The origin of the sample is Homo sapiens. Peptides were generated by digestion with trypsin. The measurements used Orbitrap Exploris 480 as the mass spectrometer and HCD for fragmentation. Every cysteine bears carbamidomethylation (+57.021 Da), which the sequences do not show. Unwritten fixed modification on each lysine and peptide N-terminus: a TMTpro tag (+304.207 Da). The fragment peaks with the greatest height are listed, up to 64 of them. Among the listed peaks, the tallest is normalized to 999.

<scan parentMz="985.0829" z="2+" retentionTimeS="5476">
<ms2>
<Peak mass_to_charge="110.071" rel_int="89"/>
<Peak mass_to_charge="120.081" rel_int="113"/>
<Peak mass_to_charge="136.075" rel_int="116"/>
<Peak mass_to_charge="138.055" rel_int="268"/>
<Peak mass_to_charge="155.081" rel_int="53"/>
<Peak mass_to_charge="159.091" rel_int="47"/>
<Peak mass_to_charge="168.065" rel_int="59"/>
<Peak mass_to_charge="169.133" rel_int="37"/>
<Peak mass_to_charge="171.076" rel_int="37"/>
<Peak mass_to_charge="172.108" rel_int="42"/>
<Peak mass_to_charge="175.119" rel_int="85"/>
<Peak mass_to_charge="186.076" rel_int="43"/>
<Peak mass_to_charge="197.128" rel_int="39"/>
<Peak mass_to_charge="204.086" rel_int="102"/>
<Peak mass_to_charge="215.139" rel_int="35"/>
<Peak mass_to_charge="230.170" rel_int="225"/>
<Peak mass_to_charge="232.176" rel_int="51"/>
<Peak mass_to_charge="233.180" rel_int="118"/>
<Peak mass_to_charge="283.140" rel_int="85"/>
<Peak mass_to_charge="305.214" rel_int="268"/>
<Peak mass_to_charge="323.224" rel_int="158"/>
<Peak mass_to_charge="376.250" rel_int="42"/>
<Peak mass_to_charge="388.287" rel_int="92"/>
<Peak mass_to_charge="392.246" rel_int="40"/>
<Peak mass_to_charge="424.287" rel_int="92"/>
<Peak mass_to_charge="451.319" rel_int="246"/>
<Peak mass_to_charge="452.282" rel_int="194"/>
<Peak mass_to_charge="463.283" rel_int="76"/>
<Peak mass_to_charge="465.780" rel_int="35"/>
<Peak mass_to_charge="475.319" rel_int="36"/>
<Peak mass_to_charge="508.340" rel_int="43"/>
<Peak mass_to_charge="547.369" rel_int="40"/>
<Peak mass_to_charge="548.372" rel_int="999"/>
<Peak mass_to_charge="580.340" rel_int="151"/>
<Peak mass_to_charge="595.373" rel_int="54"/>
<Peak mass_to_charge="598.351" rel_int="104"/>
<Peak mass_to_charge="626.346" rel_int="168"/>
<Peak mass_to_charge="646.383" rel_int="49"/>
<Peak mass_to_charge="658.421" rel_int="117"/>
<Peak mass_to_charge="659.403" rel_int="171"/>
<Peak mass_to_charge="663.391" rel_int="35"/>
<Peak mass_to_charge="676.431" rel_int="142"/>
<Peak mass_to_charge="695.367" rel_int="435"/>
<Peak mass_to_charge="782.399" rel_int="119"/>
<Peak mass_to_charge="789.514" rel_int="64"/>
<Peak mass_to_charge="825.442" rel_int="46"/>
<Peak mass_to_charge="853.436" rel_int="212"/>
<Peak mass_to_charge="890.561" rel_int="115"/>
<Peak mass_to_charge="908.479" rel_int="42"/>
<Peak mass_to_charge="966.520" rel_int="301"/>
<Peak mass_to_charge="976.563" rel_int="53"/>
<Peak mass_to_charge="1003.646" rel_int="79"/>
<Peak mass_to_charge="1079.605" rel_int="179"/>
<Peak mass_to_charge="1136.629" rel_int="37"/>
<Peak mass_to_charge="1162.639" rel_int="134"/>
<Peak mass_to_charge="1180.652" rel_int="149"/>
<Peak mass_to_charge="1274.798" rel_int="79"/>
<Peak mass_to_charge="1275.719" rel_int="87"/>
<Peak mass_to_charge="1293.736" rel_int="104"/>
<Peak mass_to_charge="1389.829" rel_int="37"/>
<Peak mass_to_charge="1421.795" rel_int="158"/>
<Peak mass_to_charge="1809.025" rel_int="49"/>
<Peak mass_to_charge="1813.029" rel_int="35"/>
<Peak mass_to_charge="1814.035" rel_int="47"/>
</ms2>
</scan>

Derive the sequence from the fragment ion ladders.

Precursor (2+) at m/z 985.0829: neutral mass 1968.151 Da.

y-ion series, C-terminus onward, starting at 19.018 (water plus a proton):
y1 451.319: +432.301 = K(+304.21)
y2 548.372: +97.053 = P
y3 676.431: +128.059 = Q
y4 789.514: +113.083 = L/I
y5 890.561: +101.047 = T
y6 1003.646: +113.085 = L/I
y? 1274.798: +271.152 = unidentified residues
y? 1389.829: +115.031 = possibly D
Remaining mass between the last y ion and MH+: 579.33 = perhaps F + Q, after taking off the terminal +304.21 (order unknown)

b ions read from the N-terminal end; the starting point is a proton (1.007):
b1 452.282: +451.275 = F with the terminal +304.21
b2 580.340: +128.058 = Q
b3 695.367: +115.027 = possibly D
b4 782.399: +87.032 = S
b5 853.436: +71.037 = A
b6 966.520: +113.084 = L/I
b7 1079.605: +113.085 = L/I
b8 1180.652: +101.047 = T
b9 1293.736: +113.084 = L/I
b10 1421.795: +128.059 = Q
Remaining mass between the last b ion and MH+ - H2O: 529.35 = perhaps K(+304.21) + P (order unknown)

What the steps support is FQ[gap 115.027]SALLTLQPK; they leave the rest open. Each L may be isoleucine.

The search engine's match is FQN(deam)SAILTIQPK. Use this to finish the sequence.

- N(deam): calculated 115.027, observed 115.027
Calculated mass 1968.154 Da; observed 1968.151 Da.

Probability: 99%
Fragment ions: 451.319 (y1), 548.372 (y2), 676.431 (y3), 789.514 (y4), 890.561 (y5), 1003.646 (y6), 1274.798 (y9), 1389.829 (y10), 452.282 (b1), 580.340 (b2), 695.367 (b3), 782.399 (b4), 853.436 (b5), 966.520 (b6), 1079.605 (b7), 1180.652 (b8), 1293.736 (b9), 1421.795 (b10), 658.421 (y3-H2O), 659.403 (y3-NH3), 1162.639 (b8-H2O), 1275.719 (b9-H2O), 424.287 (a1), 825.442 (a5), 976.563 (precursor-NH3 2+), 197.128 (internal LT-H2O), 215.139 (internal LT), 120.081 (imm(F)), 305.214 (whole tag)